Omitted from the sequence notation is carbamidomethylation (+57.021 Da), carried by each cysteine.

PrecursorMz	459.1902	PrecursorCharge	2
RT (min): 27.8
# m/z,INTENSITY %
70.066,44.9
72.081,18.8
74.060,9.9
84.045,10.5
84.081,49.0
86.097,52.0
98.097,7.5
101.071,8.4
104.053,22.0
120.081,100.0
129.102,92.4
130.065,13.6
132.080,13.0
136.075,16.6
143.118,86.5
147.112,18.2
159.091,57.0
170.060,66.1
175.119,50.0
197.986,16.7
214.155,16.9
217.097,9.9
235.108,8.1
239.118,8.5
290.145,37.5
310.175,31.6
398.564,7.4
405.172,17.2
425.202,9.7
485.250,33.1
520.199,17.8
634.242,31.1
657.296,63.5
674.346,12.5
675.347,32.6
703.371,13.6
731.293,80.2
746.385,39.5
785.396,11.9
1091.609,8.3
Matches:
1) WPNDDDR - 99%
Mods: none | Formula: C38H52N12O15 | Monoisotopic mass: 916.3675 Da | Share of listed intensity explained: 27% | Backbone bonds with an ion: 6 of 6 | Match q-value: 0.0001 | Taxon: Schistosoma mansoni | Neutral mass: 916.366 Da
Fragment assignments: 70.066 -> imm P, 159.091 -> imm W, 175.119 -> y1+, 290.145 -> y2+, 405.172 -> y3+, 520.199 -> y4+, 634.242 -> y5+, 731.293 -> y6+

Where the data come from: Species of origin: Schistosoma mansoni. Recorded for this sample: material: esophageal fragment of adult worm; time: adult, 45 days after mouse infection. Cleaved with trypsin. Mass spectrometer used: Q Exactive HF.